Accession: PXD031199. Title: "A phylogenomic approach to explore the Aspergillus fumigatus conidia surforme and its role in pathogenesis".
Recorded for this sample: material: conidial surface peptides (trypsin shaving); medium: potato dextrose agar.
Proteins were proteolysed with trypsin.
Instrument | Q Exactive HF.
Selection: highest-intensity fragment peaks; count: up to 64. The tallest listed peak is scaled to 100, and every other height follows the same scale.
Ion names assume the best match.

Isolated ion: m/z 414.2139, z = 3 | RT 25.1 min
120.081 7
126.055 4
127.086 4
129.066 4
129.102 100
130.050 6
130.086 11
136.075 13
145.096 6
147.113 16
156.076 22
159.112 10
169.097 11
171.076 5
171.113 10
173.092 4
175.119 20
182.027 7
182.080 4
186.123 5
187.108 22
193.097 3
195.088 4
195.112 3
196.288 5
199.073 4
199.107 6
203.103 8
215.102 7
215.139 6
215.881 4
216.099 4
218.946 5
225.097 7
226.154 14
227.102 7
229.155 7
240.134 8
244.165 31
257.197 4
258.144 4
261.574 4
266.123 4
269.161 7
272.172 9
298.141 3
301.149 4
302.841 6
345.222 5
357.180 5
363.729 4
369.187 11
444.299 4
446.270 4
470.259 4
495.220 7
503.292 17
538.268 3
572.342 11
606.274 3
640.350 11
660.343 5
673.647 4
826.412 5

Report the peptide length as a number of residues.
12 residues in total.

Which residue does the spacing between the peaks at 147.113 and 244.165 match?
gap=97.052; residue=proline (P); residue mass=97.053

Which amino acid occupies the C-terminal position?
K, that is, lysine.

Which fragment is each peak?
147.113 y1 +K, 244.165 y2 +P, 171.113 y3^2 +P, 470.259 y4 +E, 357.180 y7^2 +GEG, 186.123 b2 +KG, 129.102 y1-H2O, 130.086 y1-NH3, 226.154 y2-H2O, 169.097 b2-NH3

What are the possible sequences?
KGGREGEGEPPK 99%

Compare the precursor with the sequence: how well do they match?
Calculation gives m/z 414.2142, hence an error of -0.7 ppm.

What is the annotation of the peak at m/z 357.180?
At m/z 357.180: y7^2, corresponding to the last 7 residues (GEGEPPK), charge 2+.

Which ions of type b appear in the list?
b2.